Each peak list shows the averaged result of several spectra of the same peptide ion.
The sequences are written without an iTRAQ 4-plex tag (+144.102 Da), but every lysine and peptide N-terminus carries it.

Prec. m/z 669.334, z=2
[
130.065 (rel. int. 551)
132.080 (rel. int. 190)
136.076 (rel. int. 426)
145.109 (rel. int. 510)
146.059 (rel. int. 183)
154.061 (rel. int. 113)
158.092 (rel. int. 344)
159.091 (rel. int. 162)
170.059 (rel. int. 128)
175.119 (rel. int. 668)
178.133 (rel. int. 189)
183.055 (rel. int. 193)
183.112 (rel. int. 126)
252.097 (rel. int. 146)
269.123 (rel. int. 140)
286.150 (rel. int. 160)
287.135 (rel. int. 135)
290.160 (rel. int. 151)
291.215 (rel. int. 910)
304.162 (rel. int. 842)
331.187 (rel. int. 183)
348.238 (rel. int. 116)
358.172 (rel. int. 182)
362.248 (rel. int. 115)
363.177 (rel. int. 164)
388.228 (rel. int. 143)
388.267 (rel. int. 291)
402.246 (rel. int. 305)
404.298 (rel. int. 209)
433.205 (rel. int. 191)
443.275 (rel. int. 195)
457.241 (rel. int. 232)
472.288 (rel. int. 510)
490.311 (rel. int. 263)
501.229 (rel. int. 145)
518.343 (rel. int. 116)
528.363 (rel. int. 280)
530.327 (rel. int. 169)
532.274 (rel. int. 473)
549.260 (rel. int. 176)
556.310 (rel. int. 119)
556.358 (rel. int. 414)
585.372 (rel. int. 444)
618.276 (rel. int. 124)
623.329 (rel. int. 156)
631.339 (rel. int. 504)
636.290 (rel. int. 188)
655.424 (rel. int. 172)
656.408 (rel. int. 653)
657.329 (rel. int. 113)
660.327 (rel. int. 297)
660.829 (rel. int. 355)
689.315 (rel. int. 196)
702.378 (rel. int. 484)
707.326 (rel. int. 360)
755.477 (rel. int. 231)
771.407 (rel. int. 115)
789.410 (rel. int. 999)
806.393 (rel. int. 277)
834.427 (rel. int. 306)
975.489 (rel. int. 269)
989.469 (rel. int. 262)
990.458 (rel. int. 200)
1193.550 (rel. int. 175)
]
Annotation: 175.119 [y(1) +R] | 304.162 [y(2) +E] | 433.205 [y(3) +E] | 532.274 [y(4) +V] | 631.339 [y(5) +V] | 702.378 [y(6) +A] | 789.410 [y(7) +S] | 549.260 [b(2) +W(ox)W(ox)] | 636.290 [b(3) +S] | 707.326 [b(4) +A] | 806.393 [b(5) +V] | 158.092 [y(1)-NH3] | 286.150 [y(2)-H2O] | 287.135 [y(2)-NH3] | 771.407 [y(7)-H2O] | 618.276 [b(3)-H2O] | 689.315 [b(4)-H2O] | 660.327 [prec-H2O++] | 159.091 [W immonium] | 145.109 [whole tag] | 660.829 [prec-H2O++ isotope]
ID: W(ox)W(ox)SAVVEER (0.99)
Formula: C58[13C]3H88N15[15N]O18 | Theoretical neutral mass: 1336.6534 Da | Explained intensity: 42% | Bonds covered: 7 of 8 | Order taken from the database: W1-W2

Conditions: Taxonomy: Plasmodium falciparum. Fragmentation type: HCD.